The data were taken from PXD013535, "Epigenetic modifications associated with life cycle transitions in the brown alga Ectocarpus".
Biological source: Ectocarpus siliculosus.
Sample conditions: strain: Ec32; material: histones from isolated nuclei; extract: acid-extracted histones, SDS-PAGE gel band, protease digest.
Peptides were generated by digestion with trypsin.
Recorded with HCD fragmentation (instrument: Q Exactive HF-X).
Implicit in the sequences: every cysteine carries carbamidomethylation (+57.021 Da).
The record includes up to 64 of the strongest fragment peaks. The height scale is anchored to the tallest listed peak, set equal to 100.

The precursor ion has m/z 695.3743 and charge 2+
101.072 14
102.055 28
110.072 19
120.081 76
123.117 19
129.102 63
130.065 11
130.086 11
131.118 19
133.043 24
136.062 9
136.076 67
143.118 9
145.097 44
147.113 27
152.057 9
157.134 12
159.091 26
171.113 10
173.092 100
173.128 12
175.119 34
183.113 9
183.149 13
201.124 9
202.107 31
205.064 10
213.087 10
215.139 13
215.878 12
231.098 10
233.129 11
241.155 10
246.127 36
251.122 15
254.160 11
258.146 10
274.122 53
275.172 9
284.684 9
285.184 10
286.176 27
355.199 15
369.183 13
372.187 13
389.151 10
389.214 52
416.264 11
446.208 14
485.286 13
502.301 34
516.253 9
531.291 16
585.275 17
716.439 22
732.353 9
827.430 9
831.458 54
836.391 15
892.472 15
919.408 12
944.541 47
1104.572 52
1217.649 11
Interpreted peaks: {"101.072": "immonium Q", "129.102": "y1-H2O", "130.086": "y1-NH3", "133.043": "immonium C(cam)", "145.097": "a2", "147.113": "y1", "173.092": "b2", "258.146": "y2-NH3", "275.172": "y2", "286.176": "b3", "372.187": "y3-NH3", "389.151": "int. CID", "389.214": "y3", "446.208": "b4", "502.301": "y4", "831.458": "y7", "944.541": "y8", "1104.572": "y9", "1217.649": "y10"}
Suggested sequence: TAICIDTIINQK
Probability correct: 0.99
Formula: C59H104N16O20S | Precursor error: +0.5 ppm | Cleavages seen: 8 of 11 | Neutral mass: 1388.734 Da | Stretches of unproven order: T1-A2, D6-I8